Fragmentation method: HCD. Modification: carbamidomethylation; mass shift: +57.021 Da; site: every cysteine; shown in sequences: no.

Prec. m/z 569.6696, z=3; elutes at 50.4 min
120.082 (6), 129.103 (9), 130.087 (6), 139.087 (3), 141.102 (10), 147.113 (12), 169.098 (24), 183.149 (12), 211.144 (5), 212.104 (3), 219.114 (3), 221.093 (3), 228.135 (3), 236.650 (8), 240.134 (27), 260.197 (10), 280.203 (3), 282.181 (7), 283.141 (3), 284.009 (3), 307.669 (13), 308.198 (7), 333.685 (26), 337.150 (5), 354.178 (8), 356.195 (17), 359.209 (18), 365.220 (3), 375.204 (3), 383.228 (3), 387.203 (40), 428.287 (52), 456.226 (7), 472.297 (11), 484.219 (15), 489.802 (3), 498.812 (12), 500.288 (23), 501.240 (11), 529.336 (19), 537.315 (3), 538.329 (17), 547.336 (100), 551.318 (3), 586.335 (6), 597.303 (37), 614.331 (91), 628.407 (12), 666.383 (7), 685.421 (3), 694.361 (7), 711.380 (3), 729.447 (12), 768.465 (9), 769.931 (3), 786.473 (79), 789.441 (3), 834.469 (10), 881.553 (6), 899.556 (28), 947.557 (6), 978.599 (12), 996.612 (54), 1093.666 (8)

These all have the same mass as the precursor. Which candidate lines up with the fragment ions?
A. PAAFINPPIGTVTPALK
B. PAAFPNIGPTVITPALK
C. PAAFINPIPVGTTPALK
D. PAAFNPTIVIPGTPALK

A; PAAFINPPIGTVTPALK.

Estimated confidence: 0.99
Fragment ions:
immonium F: 120.082
y1-H2O: 129.103
y1-NH3: 130.087
a2: 141.102
y1: 147.113
b2: 169.098
PI-CO internal: 183.149
PI internal: 211.144
NP internal: 212.104
AF internal: 219.114
IN internal: 228.135
b3: 240.134
y2: 260.197
PAL internal: 282.181
PPI internal: 308.198
a4: 359.209
PPIG internal: 365.220
FIN internal: 375.204
TPAL internal: 383.228
b4: 387.203
y4: 428.287
a5: 472.297
y10-H2O++: 489.802
y10++: 498.812
b5: 500.288
y5: 529.336
y16+++: 537.315
y11-H2O++: 538.329
y11++: 547.336
a6: 586.335
b6-NH3: 597.303
b6: 614.331
y6: 628.407
b7-NH3: 694.361
b7: 711.380
y7: 729.447
y8-H2O: 768.465
y8: 786.473
y9-H2O: 881.553
y9: 899.556
y10-H2O: 978.599
y10: 996.612
y11: 1093.666